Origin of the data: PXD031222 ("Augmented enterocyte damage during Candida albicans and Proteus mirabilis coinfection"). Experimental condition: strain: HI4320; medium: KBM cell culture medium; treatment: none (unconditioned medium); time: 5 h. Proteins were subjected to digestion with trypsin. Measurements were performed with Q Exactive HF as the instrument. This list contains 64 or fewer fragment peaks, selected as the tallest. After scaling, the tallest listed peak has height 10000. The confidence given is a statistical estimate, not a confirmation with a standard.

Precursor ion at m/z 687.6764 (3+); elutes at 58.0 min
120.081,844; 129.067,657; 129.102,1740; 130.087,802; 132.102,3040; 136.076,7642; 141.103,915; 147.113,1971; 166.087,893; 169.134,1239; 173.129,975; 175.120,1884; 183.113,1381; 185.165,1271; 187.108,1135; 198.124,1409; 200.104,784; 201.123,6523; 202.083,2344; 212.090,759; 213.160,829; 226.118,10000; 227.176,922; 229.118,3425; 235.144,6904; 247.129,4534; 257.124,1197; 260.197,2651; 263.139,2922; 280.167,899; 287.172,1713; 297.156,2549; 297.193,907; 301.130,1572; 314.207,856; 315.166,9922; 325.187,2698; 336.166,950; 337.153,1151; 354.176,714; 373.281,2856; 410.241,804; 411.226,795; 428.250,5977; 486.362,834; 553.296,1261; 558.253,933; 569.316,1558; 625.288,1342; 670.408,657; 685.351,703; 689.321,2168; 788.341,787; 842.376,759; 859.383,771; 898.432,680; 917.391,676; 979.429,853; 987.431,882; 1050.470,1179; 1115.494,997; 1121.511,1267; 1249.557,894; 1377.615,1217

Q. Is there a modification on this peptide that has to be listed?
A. Nope.

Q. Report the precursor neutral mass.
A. 2060.007 Da, the result of (m/z minus 1.00728) times 3.

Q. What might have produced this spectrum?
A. {"VYAGAEHNHAAQQPQVLDI": 0.99}

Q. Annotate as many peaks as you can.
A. y1 = 132.102; imm(Y) = 136.076; AGA internal = 200.104; y2-18 = 229.118; a2 = 235.144; y2 = 247.129; b2 = 263.139; PQV internal = 325.187; QQP internal = 354.176; PQVLD internal = 553.296; b12^2 = 625.288; b13^2 = 689.321; b8 = 842.376; b9 = 979.429; b10 = 1050.470; b11 = 1121.511; b12 = 1249.557; b13 = 1377.615

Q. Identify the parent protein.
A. Large ribosomal subunit protein uL13 (rplM, B4EXL9, Proteus mirabilis), residues 124 to 142.

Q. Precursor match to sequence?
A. Computed m/z 687.6765, giving -0.1 ppm error.